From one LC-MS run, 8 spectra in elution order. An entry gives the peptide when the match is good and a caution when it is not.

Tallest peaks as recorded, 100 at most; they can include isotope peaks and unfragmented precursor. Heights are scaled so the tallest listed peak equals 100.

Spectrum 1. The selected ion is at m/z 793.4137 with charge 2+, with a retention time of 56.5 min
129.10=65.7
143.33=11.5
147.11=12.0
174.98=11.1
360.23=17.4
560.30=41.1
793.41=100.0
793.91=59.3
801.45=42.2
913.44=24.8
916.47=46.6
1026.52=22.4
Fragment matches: 129.10 (y(1)-H2O+), 147.11 (y(1)+), 360.23 (y(3)+), 560.30 (y(5)+), 801.45 (y(8)+), 913.44 (b(10)+), 916.47 (y(9)+), 1026.52 (b(11)+)
Leading candidate: KAQAGDVDGAIAENVK
Confidence: 0.90

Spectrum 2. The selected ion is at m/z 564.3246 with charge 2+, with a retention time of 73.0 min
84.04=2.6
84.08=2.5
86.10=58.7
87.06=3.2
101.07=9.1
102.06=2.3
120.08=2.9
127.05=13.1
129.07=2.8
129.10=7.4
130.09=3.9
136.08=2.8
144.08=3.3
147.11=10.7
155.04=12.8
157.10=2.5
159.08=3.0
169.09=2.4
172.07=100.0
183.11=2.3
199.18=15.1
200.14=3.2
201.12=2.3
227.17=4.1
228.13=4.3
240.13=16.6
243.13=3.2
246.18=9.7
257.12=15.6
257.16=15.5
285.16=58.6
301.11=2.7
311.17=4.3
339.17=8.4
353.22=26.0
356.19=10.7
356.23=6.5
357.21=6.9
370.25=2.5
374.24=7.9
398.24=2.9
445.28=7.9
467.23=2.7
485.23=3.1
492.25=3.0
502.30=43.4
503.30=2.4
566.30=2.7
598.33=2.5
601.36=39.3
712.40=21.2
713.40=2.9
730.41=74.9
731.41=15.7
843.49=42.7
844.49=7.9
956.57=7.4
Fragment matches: 84.04 (Imm-E-H2O), 84.08 (Imm-K-NH3), 86.10 (Imm-L/I), 87.06 (Imm-N), 101.07 (Imm-Q), 102.06 (Imm-E), 129.07 (int(GA)), 129.10 (y(1)-H2O+), 130.09 (y(1)-NH3+), 144.08 (a(2)+), 147.11 (y(1)+), 155.04 (b(2)-NH3+), 157.10 (int(VG)), 172.07 (b(2)+), 199.18 (int(LI-CO)), 200.14 (int(NL-CO)), 227.17 (int(LI)), 228.13 (int(NL)), 243.13 (int(IE)), 246.18 (y(2)+), 257.12 (int(GAQ)), 257.16 (a(3)+), 285.16 (b(3)+), 356.19 (int(VGAQ)), 356.23 (y(3)-H2O+), 357.21 (y(3)-NH3+), 370.25 (a(4)+), 374.24 (y(3)+), 398.24 (b(4)+), 445.28 (y(4)+), 502.30 (y(5)+), 503.30 (y(5)+ 13C), 601.36 (y(6)+), 712.40 (y(7)-H2O+), 713.40 (y(7)-H2O+ 13C), 730.41 (y(7)+), 731.41 (y(7)+ 13C), 843.49 (y(8)+), 844.49 (y(8)+ 13C)
Leading candidate: GNLIEVGAQVK
Confidence: 0.99

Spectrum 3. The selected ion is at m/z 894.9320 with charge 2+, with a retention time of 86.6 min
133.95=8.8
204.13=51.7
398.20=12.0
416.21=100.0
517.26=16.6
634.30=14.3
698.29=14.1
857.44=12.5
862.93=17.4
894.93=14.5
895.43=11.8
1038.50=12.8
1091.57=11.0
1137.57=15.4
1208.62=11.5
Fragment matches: 204.13 (y(2)+), 398.20 (y(4)-H2O+), 416.21 (y(4)+), 517.26 (y(5)+), 634.30 (b(7)-CH4SO+), 698.29 (b(7)+), 862.93 (parent-CH4SO++), 894.93 (parent++), 895.43 (parent++ 13C), 1038.50 (b(11)-CH4SO+), 1091.57 (y(11)+), 1137.57 (b(12)-CH4SO+)
Leading candidate: GADGM[+15.9949]LHFSGLVATPDGK
Confidence: 0.60
Competing matches: other [0.40]

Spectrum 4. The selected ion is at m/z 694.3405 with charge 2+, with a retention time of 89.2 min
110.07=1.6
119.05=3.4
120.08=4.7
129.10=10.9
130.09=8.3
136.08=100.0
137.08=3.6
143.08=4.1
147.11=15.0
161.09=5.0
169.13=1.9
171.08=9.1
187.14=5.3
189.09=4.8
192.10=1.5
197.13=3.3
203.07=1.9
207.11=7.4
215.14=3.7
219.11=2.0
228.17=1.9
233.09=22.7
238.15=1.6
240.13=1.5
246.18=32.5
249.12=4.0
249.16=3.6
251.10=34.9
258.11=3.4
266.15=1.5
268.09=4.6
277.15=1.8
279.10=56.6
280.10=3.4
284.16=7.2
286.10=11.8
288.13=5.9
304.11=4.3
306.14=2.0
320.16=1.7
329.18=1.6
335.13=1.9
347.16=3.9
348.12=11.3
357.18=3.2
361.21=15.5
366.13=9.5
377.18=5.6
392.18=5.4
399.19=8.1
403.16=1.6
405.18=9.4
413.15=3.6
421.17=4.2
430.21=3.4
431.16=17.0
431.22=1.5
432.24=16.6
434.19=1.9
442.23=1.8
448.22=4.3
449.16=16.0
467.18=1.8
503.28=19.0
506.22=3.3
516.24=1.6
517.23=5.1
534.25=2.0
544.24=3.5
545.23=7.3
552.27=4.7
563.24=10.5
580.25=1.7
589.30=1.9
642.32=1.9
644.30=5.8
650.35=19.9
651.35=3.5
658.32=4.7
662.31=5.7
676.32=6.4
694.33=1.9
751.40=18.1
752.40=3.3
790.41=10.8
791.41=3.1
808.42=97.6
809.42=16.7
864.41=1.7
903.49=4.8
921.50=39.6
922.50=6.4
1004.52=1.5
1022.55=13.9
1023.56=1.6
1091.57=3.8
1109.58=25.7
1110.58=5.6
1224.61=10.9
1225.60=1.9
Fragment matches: 120.08 (Imm-F), 129.10 (y(1)-H2O+), 130.09 (y(1)-NH3+), 136.08 (Imm-Y), 137.08 (Imm-Y 13C), 143.08 (int(AA)), 147.11 (y(1)+), 161.09 (int(ST-CO)), 171.08 (int(ST-H2O)), 187.14 (int(TL-CO)), 189.09 (int(ST)), 197.13 (int(TL-H2O)), 203.07 (int(DS)), 215.14 (int(TL)), 219.11 (int(FA)), 228.17 (y(2)-H2O+), 246.18 (y(2)+), 249.12 (int(TF)), 251.10 (a(2)+), 258.11 (int(AAD)), 279.10 (b(2)+), 280.10 (b(2)+ 13C), 286.10 (int(DST-H2O)), 288.13 (int(GTF-H2O)), 304.11 (int(DST)), 306.14 (int(GTF)), 320.16 (int(TFA)), 348.12 (b(3)-H2O+), 357.18 (int(AADV)), 361.21 (y(3)+), 366.13 (b(3)+), 377.18 (int(GTFA)), 405.18 (int(FAAD)), 432.24 (y(4)+), 449.16 (b(4)-H2O+), 467.18 (b(4)+), 503.28 (y(5)+), 650.35 (y(6)+), 651.35 (y(6)+ 13C), 751.40 (y(7)+), 752.40 (y(7)+ 13C), 790.41 (y(8)-H2O+), 791.41 (y(8)-H2O+ 13C), 808.42 (y(8)+), 809.42 (y(8)+ 13C), 903.49 (y(9)-H2O+), 921.50 (y(9)+), 922.50 (y(9)+ 13C), 1022.55 (y(10)+), 1023.56 (y(10)+ 13C), 1091.57 (y(11)-H2O+), 1109.58 (y(11)+), 1224.61 (y(12)+)
Leading candidate: YDSTLGTFAADVK
Confidence: 0.99

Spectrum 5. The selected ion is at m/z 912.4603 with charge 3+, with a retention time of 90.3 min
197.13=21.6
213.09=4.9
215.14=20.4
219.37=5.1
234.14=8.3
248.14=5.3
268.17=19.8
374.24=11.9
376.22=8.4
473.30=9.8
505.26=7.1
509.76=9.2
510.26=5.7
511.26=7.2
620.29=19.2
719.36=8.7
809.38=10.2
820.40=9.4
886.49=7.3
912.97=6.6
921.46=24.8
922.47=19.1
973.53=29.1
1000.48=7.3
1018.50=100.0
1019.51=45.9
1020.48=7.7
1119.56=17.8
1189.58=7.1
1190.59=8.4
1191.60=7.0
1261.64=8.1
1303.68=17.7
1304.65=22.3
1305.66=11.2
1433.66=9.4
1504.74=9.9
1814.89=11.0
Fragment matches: 197.13 (b(2)-H2O+), 215.14 (b(2)+), 234.14 (y(2)+), 268.17 (b(3)-H2O+), 376.22 (y(4)+), 505.26 (y(5)+), 509.76 (y(10)++), 510.26 (y(10)++ 13C), 511.26 (int(PWVQ)), 620.29 (y(6)+), 719.36 (y(7)+), 820.40 (y(8)+), 921.46 (b(9)+), 922.47 (b(9)+ 13C), 1000.48 (y(10)-H2O+), 1018.50 (y(10)+), 1019.51 (y(10)+ 13C), 1119.56 (y(11)+), 1303.68 (b(12)+), 1304.65 (y(13)+), 1305.66 (y(13)+ 13C), 1814.89 (b(17)+)
Leading candidate: LTADQALAHPWVQGQTPTTVDEAASK
Confidence: 0.99

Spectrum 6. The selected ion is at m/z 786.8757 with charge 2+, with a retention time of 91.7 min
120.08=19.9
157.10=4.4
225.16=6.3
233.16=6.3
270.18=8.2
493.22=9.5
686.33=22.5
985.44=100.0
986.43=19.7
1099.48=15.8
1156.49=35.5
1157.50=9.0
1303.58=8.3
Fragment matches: 120.08 (Imm-F), 157.10 (b(2)+), 270.18 (b(3)+), 493.22 (y(8)++), 686.33 (y(5)+), 985.44 (y(8)+), 986.43 (y(8)+ 13C), 1099.48 (y(9)+), 1156.49 (y(10)+), 1157.50 (y(10)+ 13C), 1303.58 (y(11)+)
Leading candidate: VGLFGNPSDQYYGR
Confidence: 0.90

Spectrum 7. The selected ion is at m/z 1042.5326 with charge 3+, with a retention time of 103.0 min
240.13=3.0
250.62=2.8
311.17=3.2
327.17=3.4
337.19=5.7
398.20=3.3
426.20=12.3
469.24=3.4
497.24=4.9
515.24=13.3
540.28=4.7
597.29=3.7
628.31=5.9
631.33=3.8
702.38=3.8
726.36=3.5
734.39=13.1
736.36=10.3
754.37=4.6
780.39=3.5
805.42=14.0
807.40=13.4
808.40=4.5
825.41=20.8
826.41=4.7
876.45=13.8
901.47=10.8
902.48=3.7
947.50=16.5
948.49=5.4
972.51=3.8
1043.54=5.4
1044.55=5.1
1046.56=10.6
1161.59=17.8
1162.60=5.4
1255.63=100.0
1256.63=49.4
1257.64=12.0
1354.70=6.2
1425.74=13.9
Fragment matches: 240.13 (int(APA)), 311.17 (int(APAA)), 327.17 (int(PTQ)), 337.19 (int(AAPP)), 398.20 (int(APTQ)), 426.20 (b(5)-H2O+), 469.24 (int(PTQAA)), 497.24 (b(6)-H2O+), 515.24 (b(6)+), 540.28 (int(PTQAAA)), 628.31 (y(14)++), 702.38 (y(8)+), 736.36 (b(9)-H2O+), 754.37 (b(9)+), 807.40 (b(10)-H2O+), 808.40 (b(10)-H2O+ 13C), 825.41 (b(10)+), 901.47 (y(10)+), 902.48 (y(10)+ 13C), 972.51 (y(11)+), 1161.59 (b(14)+), 1162.60 (b(14)+ 13C), 1255.63 (y(14)+), 1256.63 (y(14)+ 13C), 1257.64 (y(14)+ 13C2), 1354.70 (y(15)+), 1425.74 (y(16)+)
Leading candidate: EVGASAPAAAPPAAPTQAAAAVPDAAAQAAAEAAAK
Confidence: 0.90

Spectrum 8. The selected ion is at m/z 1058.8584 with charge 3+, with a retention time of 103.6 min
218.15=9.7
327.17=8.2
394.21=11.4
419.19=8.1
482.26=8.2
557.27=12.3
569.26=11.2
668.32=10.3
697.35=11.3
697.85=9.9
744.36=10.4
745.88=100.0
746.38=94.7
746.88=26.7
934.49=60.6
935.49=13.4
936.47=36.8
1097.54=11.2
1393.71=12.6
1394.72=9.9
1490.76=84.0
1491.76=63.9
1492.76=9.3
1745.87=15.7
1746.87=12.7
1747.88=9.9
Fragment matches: 218.15 (y(2)+), 327.17 (int(APSA)), 394.21 (int(APPQ)), 482.26 (b(5)-H2O+), 557.27 (int(PPQAY)), 668.32 (b(7)-H2O+), 697.35 (y(12)++), 697.85 (y(12)++ 13C), 745.88 (y(13)++), 746.38 (y(13)++ 13C), 746.88 (y(13)++ 13C2), 934.49 (y(8)+), 935.49 (y(8)+ 13C), 1097.54 (y(9)+), 1393.71 (y(12)+), 1394.72 (y(12)+ 13C), 1490.76 (y(13)+), 1491.76 (y(13)+ 13C), 1492.76 (y(13)+ 13C2), 1745.87 (y(16)+), 1746.87 (y(16)+ 13C), 1747.88 (y(16)+ 13C2)
Leading candidate: AVETVDAPSAASTGATPSAPPQAYPFTEIEAK
Confidence: 0.60
Competing matches: other [0.40]

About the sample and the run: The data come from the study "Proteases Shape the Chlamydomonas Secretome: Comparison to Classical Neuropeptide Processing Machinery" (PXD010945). The sample was sourced from Chlamydomonas reinhardtii. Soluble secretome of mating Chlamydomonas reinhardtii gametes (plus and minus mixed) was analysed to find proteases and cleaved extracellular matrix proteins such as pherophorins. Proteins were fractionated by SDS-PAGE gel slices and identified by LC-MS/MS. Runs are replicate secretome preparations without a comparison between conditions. Sample conditions: material: soluble secretome of mating gametes; extract: SDS-PAGE gel slice, tryptic digest. Protease used: trypsin. Analysis was carried out on Orbitrap Fusion.